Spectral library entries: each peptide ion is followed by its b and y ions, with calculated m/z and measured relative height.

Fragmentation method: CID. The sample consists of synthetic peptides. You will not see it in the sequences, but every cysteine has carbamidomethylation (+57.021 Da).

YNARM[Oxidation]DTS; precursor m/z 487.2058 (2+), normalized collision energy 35
207.098 89 y(2)
278.114 240 b(2)
322.124 38 y(3)
349.151 76 b(3)
384.161 101 b(6)^2
434.685 999 b(7)^2
469.160 658 y(4)
505.252 89 b(4)
625.261 126 y(5)
652.287 51 b(5)
696.298 417 y(6)
767.314 190 b(6)
810.341 76 y(7)
868.362 38 b(7)

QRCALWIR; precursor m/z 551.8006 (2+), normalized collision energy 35
175.119 555 y(1)
285.167 111 b(2)
288.203 222 y(2)
464.745 222 b(7)^2
474.282 666 y(3)
487.771 222 y(7)^2
516.235 333 b(4)
587.366 333 y(4)
629.319 555 b(5)
658.404 444 y(5)
815.398 777 b(6)
818.434 888 y(6)
928.482 999 b(7)

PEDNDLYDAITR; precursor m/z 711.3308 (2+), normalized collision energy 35
227.103 100 b(2)
276.167 110 y(2)
342.130 150 b(3)
389.251 100 y(3)
456.173 130 b(4)
460.288 569 y(4)
571.199 430 b(5)
575.315 490 y(5)
684.284 120 b(6)
738.378 999 y(6)
847.347 70 b(7)
851.462 739 y(7)
962.374 290 b(8)
966.489 260 y(8)
1033.411 40 b(9)
1080.532 240 y(9)
1146.495 60 b(10)
1195.559 709 y(10)
1247.543 20 b(11)
1324.602 160 y(11)